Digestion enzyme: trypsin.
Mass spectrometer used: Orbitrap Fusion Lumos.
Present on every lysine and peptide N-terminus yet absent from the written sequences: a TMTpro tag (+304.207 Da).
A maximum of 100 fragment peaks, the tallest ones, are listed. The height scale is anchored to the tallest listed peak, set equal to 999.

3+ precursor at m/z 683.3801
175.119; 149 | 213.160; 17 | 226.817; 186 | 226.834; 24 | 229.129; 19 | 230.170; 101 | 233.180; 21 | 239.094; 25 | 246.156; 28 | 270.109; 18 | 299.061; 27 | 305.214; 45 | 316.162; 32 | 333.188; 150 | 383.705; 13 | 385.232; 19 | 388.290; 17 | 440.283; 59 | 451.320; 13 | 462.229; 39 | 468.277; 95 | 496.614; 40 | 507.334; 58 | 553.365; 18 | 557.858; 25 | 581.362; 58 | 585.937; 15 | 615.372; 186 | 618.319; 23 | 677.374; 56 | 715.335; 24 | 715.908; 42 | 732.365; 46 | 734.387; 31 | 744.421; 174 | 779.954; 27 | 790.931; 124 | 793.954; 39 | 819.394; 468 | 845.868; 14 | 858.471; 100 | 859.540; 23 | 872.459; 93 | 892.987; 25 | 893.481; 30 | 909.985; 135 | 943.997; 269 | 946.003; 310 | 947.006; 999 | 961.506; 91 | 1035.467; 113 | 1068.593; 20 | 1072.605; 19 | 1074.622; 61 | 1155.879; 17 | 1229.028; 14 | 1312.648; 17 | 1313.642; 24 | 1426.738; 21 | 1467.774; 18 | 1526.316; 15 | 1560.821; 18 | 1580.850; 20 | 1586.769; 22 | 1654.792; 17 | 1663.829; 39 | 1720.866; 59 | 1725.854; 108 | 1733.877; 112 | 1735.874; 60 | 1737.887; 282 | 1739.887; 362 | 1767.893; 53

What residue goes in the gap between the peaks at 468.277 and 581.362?
For a gap of 113.085, the match is leucine or isoleucine (L/I), with residue mass 113.084.

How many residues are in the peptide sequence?
13 amino acid residues.

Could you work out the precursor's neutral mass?
By the relation M = (m/z − 1.00728) × 3, M is 2047.118 Da.

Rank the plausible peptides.
#1 YLKTDSNGVESAR: 99%

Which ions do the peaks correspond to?
175.119 (y1 +R), 246.156 (y2 +A), 333.188 (y3 +S), 462.229 (y4 +E), 618.319 (y6 +GV), 732.365 (y7 +N), 819.394 (y8 +S), 1035.467 (y10 +TD), 1467.774 (y11 +K), 734.387 (y11++), 1580.850 (y12 +L), 790.931 (y12++), 468.277 (b1 +Y), 581.362 (b2 +L), 507.334 (b3++ +K), 557.858 (b4++ +T), 615.372 (b5++ +D), 715.908 (b7++ +SN), 744.421 (b8++ +G), 793.954 (b9++ +V), 858.471 (b10++ +E), 229.129 (y2-NH3), 316.162 (y3-NH3), 715.335 (y7-NH3), 892.987 (b11-H2O++), 893.481 (b11-NH3++), 440.283 (a1), 553.365 (a2), 677.374 (prec-H2O+++), 305.214 (cleaved tag)

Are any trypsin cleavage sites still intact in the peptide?
1; cleavage was missed after K3.

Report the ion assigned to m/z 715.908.
m/z 715.908 is labelled b7++, which refers to the first 7 residues (YLKTDSN), charge 2+.

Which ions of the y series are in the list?
y1, y2, y3, y4, y6, y7, y8, y10, y11 and y12.

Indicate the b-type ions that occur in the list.
b1, b2, b3, b4, b5, b7, b8, b9 and b10.